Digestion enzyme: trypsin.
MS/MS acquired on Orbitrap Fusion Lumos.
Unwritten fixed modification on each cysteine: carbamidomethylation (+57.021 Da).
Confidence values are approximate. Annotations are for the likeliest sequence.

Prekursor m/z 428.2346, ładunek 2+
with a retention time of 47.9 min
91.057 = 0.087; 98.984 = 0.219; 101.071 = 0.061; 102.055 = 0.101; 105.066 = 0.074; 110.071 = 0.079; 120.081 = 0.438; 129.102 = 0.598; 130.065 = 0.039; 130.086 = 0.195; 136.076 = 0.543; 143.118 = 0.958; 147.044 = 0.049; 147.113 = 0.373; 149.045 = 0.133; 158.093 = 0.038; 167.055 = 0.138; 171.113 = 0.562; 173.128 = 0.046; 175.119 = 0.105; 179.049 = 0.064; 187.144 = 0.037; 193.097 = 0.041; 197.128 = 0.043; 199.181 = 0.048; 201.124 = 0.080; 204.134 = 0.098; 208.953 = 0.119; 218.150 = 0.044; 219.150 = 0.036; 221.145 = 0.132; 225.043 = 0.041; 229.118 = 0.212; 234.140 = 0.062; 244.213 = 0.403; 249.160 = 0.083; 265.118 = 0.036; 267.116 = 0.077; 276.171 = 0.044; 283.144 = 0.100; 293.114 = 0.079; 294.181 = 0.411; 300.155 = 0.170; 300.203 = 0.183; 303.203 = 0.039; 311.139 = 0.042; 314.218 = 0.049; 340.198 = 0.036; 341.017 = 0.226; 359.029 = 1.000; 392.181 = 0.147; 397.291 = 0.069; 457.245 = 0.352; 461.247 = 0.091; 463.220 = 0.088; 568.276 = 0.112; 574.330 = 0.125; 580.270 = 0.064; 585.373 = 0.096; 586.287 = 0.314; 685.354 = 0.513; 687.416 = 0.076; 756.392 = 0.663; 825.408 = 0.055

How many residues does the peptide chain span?
Peptide length = 7 residues.

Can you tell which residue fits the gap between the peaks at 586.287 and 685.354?
Observed 99.067, residue mass 99.068, matched to valine (V).

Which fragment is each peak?
m/z 147.113: y_1
m/z 294.181: y_2
m/z 457.245: y_3
m/z 586.287: y_4
m/z 685.354: y_5
m/z 756.392: y_6
m/z 171.113: b_2
m/z 129.102: y_1-H2O
m/z 130.086: y_1-NH3
m/z 276.171: y_2-H2O
m/z 568.276: y_4-H2O
m/z 143.118: a_2
m/z 201.124: internal-VE-CO
m/z 229.118: internal-VE
m/z 265.118: internal-EY-CO
m/z 283.144: internal-YF-CO
m/z 293.114: internal-EY
m/z 300.155: internal-AVE
m/z 311.139: internal-YF
m/z 392.181: internal-VEY
m/z 463.220: internal-AVEY
m/z 102.055: Imm-E
m/z 120.081: Imm-F
m/z 136.076: Imm-Y

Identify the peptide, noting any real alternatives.
VAVEYFK
Est. probability: 0.99
Other contenders: none close

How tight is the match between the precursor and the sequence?
The expected m/z is 428.2342, making the error +1.0 ppm.

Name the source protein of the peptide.
Uncharacterized protein (EHI_169970, C4M1B9), residues 97 to 103.

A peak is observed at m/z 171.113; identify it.
That's b_2 at m/z 171.113, in other words the first 2 residues (VA), charge 1+.